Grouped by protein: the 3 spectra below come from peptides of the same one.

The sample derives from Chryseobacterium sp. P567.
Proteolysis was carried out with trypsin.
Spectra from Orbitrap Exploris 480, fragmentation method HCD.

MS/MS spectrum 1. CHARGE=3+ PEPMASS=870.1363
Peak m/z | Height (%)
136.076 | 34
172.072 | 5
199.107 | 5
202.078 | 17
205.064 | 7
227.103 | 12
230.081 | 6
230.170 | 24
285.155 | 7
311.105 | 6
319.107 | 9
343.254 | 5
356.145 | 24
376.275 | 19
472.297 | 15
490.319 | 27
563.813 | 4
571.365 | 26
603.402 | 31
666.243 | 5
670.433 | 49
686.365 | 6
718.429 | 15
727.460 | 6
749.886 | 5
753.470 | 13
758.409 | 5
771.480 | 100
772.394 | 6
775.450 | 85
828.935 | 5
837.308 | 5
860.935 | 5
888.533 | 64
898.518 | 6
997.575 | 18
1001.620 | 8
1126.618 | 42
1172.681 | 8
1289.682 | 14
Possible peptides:
  [TMT6plex]-LEVVTPEEYM[Oxidation]GNIIGDLNK[TMT6plex] - 99%
Fragment ions: b5 at 771.480 | y5 at 775.450 | y6 at 888.533 | b4 at 670.433 | b8 at 1126.618 | immonium Y at 136.076 | y3 at 603.402 | y2 at 490.319 | b3 at 571.365 | internal-PEE at 356.145 | tag ion at 230.170 | y1 at 376.275 | b7 at 997.575 | b2 at 472.297 | y4 at 718.429 | b9 at 1289.682 | b5-18 at 753.470 | internal-PE at 227.103 | internal-M[Oxidation]GN at 319.107 | y9 at 1172.681 | y7 at 1001.620 | internal-M[Oxidation]G at 205.064 | internal-GNI at 285.155 | internal-YM[Oxidation] at 311.105 | b1 at 343.254 | internal-PEEYM[Oxidation] at 666.243 | internal-TP at 199.107 | internal-GN at 172.072

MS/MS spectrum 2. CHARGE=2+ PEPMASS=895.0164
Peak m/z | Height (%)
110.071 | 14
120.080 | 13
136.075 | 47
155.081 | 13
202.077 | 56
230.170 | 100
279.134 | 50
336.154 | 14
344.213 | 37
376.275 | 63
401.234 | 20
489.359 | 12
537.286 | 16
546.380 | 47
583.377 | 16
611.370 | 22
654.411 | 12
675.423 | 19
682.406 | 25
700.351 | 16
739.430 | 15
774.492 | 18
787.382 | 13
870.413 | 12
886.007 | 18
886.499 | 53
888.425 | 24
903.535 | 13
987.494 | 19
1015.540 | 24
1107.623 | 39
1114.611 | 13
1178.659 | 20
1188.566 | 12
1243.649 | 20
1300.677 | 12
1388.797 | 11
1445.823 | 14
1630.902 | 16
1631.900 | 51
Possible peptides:
  [TMT6plex]-NGPLAGFEVEGIK[TMT6plex] - 99%
Fragment ions: tag ion at 230.170 | y1 at 376.275 | b7 at 886.499 | y3 at 546.380 | y8 at 1107.623 | b1 at 344.213 | b5 at 682.406 | b8 at 1015.540 | b4 at 611.370 | b2 at 401.234 | b10 at 1243.649 | y9 at 1178.659 | y4 at 675.423 | parent-18^2+ at 886.007 | y5 at 774.492 | a4 at 583.377 | b6 at 739.430 | y12 at 1445.823 | b9 at 1114.611 | immonium F at 120.080 | internal-GP at 155.081 | y6 at 903.535 | b11 at 1300.677 | a5 at 654.411 | y2 at 489.359 | y11 at 1388.797

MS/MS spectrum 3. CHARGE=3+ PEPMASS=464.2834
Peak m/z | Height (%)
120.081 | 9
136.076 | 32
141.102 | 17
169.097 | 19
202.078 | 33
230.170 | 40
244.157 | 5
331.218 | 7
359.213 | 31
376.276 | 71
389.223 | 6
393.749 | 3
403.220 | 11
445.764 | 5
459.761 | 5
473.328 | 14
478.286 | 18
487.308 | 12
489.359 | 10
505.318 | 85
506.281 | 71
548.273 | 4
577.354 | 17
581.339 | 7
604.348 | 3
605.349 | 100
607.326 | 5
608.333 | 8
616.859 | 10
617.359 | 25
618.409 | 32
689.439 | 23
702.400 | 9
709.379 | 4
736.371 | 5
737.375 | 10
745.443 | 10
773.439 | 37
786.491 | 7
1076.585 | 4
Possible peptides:
  [TMT6plex]-EFVPAIEK[TMT6plex] - 99%
Fragment ions: b3 at 605.349 | y2 at 505.318 | b2 at 506.281 | y1 at 376.276 | tag ion at 230.170 | b5 at 773.439 | b1 at 359.213 | y4 at 689.439 | internal-PA at 169.097 | a2 at 478.286 | a3 at 577.354 | internal-PA-28 at 141.102 | y2-18 at 487.308 | a5 at 745.443 | immonium F at 120.081 | b4 at 702.400 | a1 at 331.218 | y5 at 786.491 | y2-18^2+ at 244.157 | y5^2+ at 393.749

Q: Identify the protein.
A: Elongation factor G (fusA, A0A1Z3W7D5, Chryseobacterium indologenes).

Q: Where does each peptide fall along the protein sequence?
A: EFVPAIEK (549-556), NGPLAGFEVEGIK (564-576), LEVVTPEEYMGNIIGDLNK (620-638).

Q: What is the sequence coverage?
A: Sequence coverage is 6% (40 of 705 residues).